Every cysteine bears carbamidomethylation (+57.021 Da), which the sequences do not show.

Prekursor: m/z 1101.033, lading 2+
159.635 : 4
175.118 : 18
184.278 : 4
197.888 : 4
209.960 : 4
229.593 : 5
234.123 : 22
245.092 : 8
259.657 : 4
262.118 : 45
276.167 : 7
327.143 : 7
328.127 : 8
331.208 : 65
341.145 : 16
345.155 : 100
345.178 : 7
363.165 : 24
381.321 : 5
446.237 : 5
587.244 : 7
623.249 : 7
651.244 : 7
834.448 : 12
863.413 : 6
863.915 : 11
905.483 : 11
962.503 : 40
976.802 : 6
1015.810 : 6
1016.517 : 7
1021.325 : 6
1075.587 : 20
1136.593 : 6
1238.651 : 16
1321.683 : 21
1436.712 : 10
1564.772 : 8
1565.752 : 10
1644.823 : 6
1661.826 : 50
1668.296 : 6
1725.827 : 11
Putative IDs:
  NFTLPGADM[Oxidation]YLGAQLFDGVR: likely
  NFTLP[Oxidation]GADMYLGAQLFDGVR: unlikely
From protein: Porin (Fjoh_1779, A5FJ03) | Position in protein: 103-122 | Organism: Flavobacterium johnsoniae
Interpreted peaks for the leading candidate:
- y1, 175.118
- a2, 234.123
- b2-NH3, 245.092
- b2, 262.118
- y3, 331.208
- internal-PGAD, 341.145
- b3-H2O, 345.155
- b3, 363.165
- y4, 446.237
- internal-PGADM[Oxidation]Y, 651.244
- y7, 834.448
- y16^2, 863.413
- y16^2 isotope, 863.915
- y8, 905.483
- y9, 962.503
- y10, 1075.587
- y11, 1238.651
- y12-CH4SO, 1321.683
- y13-CH4SO, 1436.712
- y15-CH4SO, 1564.772
- y16-CH4SO, 1661.826
- y16, 1725.827

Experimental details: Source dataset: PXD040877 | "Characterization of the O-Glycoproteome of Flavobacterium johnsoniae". Sample origin: Flavobacterium johnsoniae UW101. Conditions of this sample: strain: UW101; extract: SDS-PAGE gel bands, trypsin digest. Proteins were cut into peptides with trypsin. Acquisition was done on Orbitrap Fusion Lumos.